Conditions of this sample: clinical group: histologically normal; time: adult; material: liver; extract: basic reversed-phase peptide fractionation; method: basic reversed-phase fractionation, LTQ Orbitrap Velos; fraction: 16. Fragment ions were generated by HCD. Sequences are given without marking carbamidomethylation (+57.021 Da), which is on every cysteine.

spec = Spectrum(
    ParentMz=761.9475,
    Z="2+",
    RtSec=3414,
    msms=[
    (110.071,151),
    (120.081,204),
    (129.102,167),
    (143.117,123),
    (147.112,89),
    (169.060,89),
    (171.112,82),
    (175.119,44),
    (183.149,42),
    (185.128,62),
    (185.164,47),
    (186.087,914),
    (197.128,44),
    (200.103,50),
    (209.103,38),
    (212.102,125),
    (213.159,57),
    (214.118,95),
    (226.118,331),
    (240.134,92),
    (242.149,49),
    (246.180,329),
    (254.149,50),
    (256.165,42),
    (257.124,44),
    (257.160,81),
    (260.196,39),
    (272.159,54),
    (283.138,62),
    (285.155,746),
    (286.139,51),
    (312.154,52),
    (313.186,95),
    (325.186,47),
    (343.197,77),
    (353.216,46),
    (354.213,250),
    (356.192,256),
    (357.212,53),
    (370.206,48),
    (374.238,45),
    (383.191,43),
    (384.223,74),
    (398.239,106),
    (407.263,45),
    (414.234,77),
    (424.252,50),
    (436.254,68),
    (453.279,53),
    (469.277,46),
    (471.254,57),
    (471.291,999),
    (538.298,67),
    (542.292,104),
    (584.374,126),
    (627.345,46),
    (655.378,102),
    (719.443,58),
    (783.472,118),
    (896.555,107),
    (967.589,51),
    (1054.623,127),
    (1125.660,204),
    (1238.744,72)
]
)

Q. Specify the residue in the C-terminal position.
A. Valine, V.

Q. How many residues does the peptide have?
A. Residue count: 15.

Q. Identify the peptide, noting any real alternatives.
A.
1. ANVIASALAQIPQKV	confident

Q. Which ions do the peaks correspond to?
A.
| m/z | ion |
|---|---|
| 471.291 | y(4) |
| 186.087 | b(2) |
| 285.155 | b(3) |
| 226.118 | internal PQ |
| 246.180 | y(2) |
| 354.213 | internal PQK |
| 1125.660 | y(11) |
| 1054.623 | y(10) |
| 584.374 | y(5) |
| 783.472 | y(7) |
| 896.555 | y(8) |
| 398.239 | b(4) |
| 214.118 | internal NV |
| 313.186 | internal LAQ |
| 169.060 | b(2)-NH3 |
| 257.160 | a(3) |
| 343.197 | internal IASA |
| 384.223 | internal ALAQ |
| 1238.744 | y(12) |
| 538.298 | b(6)-H2O |
| 185.128 | internal IA |
| 213.159 | internal VI |
| 272.159 | internal IAS |
| 357.212 | y(3)-NH3 |
| 453.279 | y(4)-H2O |
| 967.589 | y(9) |
| 200.103 | internal AQ |
| 254.149 | internal IAS-H2O |
| 242.149 | internal QI |
| 185.164 | internal VI-CO |
| 627.345 | b(7) |
| 469.277 | b(5) |
| 374.238 | y(3) |
| 256.165 | internal ALA |

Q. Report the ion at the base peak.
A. m/z 471.291: y(4), the last 4 residues (PQKV), charge 1+.

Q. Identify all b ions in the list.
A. b2, b3, b4, b5 and b7.